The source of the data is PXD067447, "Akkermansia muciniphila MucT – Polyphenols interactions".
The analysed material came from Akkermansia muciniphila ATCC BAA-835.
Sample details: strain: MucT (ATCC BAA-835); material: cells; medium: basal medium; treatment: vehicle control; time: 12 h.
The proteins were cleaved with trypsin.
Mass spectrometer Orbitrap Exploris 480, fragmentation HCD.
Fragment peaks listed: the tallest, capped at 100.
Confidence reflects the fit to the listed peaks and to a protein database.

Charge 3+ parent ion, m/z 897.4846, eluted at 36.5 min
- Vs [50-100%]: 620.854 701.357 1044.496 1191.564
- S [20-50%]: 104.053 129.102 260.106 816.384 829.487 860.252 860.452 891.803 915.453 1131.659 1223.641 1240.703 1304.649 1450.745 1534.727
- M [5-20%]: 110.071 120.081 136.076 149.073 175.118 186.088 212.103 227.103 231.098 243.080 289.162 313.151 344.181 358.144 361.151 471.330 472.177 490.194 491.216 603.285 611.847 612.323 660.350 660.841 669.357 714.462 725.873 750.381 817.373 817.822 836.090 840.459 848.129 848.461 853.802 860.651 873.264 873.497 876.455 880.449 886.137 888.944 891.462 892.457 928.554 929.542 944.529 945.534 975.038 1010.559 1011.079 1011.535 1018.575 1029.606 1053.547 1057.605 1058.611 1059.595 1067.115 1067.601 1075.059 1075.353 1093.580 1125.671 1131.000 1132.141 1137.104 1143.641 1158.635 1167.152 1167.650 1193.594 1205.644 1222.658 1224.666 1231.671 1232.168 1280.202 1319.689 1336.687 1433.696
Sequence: MPEAELARLPDLNPNTVDALNKLR (confidence 0.99)
Modifications: none | Calculated monoisotopic mass: 2689.4221 Da | Error: +3.7 ppm | Explained intensity: 34% | Bond coverage: 15 of 23 | Protein: Lipoprotein signal peptidase (lspA, B2UM85) | Residues the ladder does not order: A4-E5, R8-L9, P10-L12, A19-L23
Fragment ions: imm. M = 104.05, y1 = 175.12, internal-PNT = 313.15, b3 = 358.14, y11-H2O^2+ = 611.85, y11^2+ = 620.85, y12-NH3^2+ = 669.36, y6 = 714.46, b13^2+ = 725.87, y7 = 829.49, y15^2+ = 840.46, y23^3+ = 853.80, b8-H2O = 880.45, precursor-H2O^3+ = 891.46, precursor-NH3^3+ = 891.80, y8 = 928.55, y17^2+ = 975.04, y18^2+ = 1010.56, b9 = 1011.54, y9 = 1029.61, y19-NH3^2+ = 1058.61, y19^2+ = 1067.12, y10 = 1143.64, y21-NH3^2+ = 1158.64, y21^2+ = 1167.15, y21^2+ M+1 = 1167.65, b22-NH3^2+ = 1193.59, y22-H2O^2+ = 1222.66, y22^2+ = 1231.67, y22^2+ M+1 = 1232.17, y11 = 1240.70, y23^2+ = 1280.20, b12-NH3 = 1319.69, b12 = 1336.69, b13-NH3 = 1433.70, b13 = 1450.75